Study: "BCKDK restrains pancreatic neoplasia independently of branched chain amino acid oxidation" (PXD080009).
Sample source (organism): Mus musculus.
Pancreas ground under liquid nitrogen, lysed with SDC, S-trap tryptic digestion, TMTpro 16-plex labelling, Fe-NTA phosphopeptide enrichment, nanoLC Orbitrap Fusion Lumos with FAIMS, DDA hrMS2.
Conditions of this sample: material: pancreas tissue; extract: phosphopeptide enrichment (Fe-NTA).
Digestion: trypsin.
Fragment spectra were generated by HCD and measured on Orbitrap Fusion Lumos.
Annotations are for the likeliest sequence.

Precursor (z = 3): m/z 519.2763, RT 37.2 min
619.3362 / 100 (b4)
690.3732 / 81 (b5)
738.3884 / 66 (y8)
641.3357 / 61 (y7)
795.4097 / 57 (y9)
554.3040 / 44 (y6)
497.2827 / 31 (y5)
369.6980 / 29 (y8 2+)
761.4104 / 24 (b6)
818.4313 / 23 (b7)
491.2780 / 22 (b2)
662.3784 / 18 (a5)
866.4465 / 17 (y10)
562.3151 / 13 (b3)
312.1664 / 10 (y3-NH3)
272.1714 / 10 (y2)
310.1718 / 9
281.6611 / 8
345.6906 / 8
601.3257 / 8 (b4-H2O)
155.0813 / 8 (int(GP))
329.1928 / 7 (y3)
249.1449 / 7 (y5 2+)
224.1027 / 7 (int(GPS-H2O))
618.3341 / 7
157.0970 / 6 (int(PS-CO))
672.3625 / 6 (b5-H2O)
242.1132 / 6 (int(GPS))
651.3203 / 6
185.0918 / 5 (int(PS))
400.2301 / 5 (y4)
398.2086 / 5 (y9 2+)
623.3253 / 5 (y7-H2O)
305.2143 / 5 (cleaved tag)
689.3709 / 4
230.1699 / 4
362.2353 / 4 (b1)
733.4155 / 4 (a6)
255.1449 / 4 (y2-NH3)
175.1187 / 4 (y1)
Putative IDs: {"[TMTpro]-GEAGAAGPSGPAGPR": 0.99}
PTMs: a TMTpro tag on the N-terminus
Chemical formula: C59[13C]7H107N19[15N]2O22
Mass error: -0.3 ppm
Explained intensity: 94%
Cleavages seen: 14 of 14
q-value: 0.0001
Taxon: Mus musculus
Measured neutral mass: 1554.807 Da
Residues whose order the peaks leave open: none